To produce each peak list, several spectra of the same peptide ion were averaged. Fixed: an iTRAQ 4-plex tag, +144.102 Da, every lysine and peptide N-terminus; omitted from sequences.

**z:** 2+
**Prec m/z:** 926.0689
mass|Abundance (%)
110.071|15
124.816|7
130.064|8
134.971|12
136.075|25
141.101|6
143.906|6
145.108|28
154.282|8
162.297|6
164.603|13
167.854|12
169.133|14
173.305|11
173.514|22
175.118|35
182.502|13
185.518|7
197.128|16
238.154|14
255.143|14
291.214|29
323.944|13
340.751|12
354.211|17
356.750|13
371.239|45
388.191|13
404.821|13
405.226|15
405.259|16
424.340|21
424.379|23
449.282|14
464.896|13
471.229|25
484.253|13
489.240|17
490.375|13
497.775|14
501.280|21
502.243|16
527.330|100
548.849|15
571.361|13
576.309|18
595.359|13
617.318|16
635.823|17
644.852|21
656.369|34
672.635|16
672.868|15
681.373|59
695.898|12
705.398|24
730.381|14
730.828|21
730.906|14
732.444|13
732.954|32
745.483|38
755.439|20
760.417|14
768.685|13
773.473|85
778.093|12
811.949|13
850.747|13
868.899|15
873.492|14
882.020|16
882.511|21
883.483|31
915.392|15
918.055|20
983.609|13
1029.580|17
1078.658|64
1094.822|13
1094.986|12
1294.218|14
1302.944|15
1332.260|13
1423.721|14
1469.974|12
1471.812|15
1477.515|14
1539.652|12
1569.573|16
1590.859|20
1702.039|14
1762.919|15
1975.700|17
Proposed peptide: IENKPLLVEGVPVR
P(correct): 0.99
Modifications: only the fixed ones
Monoisotopic mass: 1850.1233 Da
Residues whose order the peaks leave open: I1-E2, P5-L6, G10-V11, P12-V13
Marked peaks:
175.118: y1
371.239: y3
527.330: y5
656.369: y6
755.439: y7
1078.658: y10
732.954: y12 2+
501.280: b3
773.473: b4
983.609: b6
548.849: b7 2+
354.211: y3-NH3
484.253: b3-NH3
732.444: b11-NH3 2+
745.483: a4
145.108: tag ion

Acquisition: The sample was prepared from Plasmodium falciparum. The fragments were produced by HCD.